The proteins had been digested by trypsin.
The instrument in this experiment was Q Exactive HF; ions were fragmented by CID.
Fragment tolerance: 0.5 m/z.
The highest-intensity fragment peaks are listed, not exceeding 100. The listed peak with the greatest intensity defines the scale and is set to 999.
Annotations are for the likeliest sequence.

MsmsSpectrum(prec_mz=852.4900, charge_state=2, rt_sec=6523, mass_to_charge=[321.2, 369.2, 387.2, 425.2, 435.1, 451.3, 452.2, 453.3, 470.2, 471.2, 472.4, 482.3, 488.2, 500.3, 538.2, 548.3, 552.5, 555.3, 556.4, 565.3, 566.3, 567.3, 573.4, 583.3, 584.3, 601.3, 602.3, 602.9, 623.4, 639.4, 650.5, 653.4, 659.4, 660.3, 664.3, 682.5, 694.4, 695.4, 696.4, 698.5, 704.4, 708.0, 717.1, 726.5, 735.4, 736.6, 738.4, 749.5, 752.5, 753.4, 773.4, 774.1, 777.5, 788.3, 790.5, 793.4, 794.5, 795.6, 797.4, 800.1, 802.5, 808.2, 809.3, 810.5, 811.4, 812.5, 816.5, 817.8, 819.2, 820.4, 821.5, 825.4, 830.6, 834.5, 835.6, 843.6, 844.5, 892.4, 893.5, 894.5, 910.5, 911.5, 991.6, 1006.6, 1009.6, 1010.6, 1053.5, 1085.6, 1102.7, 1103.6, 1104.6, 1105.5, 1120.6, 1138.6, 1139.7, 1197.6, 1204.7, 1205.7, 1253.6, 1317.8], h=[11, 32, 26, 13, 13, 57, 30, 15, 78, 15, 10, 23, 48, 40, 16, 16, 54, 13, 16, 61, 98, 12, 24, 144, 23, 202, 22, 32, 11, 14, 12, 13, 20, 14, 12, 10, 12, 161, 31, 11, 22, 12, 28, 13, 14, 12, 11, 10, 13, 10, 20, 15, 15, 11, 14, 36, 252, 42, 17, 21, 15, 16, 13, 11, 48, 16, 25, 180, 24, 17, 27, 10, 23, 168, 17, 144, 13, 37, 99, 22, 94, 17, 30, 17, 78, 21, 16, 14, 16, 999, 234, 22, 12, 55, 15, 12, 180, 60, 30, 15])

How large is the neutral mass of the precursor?
1702.965 Da. Working: subtract the proton mass 1.00728 from the m/z, then multiply by 2.

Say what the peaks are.
y7 1103.6; y4 794.5; y7 isotope 1104.6; b6 601.3; y8 1204.7; y3 695.4; b6-H2O 583.3; parent-H2O²⁺ 843.6; y5 893.5; y2 566.3; b9 910.5; b10 1009.6; y8 isotope 1205.7; y1 451.3; b11 1138.6; y7²⁺ 552.5; b8 811.4; y4 isotope 795.6; b5 500.3; b9-H2O 892.4; b8-H2O 793.4; b4-H2O 369.2; y8²⁺ 602.9; y3 isotope 696.4; b12 1253.6; b10-H2O 991.6; y10²⁺ 717.1; b4 387.2; a6 573.4; b5-H2O 482.3; y5 isotope 894.5; b6 isotope 602.3; b10 isotope 1010.6; b9 isotope 911.5; b8 isotope 812.5; b11 isotope 1139.7; y2 isotope 567.3

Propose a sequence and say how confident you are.
SAIDLTPIVVEDK[TMTpro]
Confidence in the match: 0.99

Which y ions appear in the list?
y1, y2, y3, y4, y5, y7, y8 and y10.

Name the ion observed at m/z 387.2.
Assignment for m/z 387.2: b4, i.e. the first 4 residues (SAID), charge 1+.

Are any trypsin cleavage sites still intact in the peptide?
Count: 0.

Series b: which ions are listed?
b4, b5, b6, b8, b9, b10, b11 and b12.